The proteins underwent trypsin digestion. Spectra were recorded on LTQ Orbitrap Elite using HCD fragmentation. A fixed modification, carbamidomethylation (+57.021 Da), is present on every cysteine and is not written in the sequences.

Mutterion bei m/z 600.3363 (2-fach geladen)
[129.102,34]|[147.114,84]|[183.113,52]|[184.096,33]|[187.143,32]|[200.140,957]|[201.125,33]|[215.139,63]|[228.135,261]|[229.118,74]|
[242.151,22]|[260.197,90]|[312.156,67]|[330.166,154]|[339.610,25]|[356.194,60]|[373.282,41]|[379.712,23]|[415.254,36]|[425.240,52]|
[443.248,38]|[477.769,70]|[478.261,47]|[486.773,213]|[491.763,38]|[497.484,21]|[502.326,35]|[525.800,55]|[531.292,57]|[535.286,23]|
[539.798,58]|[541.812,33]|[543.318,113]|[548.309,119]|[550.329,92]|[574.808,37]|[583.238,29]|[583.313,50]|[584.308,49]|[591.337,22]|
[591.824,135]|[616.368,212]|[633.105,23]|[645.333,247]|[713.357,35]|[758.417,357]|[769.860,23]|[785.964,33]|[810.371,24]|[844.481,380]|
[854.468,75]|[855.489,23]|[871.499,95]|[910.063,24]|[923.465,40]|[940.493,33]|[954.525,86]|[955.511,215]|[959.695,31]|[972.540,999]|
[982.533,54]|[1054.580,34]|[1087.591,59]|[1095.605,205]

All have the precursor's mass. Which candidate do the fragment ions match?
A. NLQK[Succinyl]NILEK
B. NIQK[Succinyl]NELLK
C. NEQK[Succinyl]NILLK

The answer is B.

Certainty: firm, 99%
What each peak is: 129.10 -> y1-H2O | 147.11 -> y1 | 200.14 -> a2 | 228.14 -> b2 | 242.15 -> internal-IQ | 260.20 -> y2 | 356.19 -> b3 | 373.28 -> y3 | 477.77 -> y7-H2O^2+ | 478.26 -> y7-NH3^2+ | 486.77 -> y7^2+ | 502.33 -> y4 | 543.32 -> y8^2+ | 584.31 -> b4 | 591.34 -> parent-H2O^2+ | 591.82 -> parent-NH3^2+ | 616.37 -> y5 | 810.37 -> b6-NH3 | 844.48 -> y6 | 954.53 -> y7-H2O | 955.51 -> y7-NH3 | 972.54 -> y7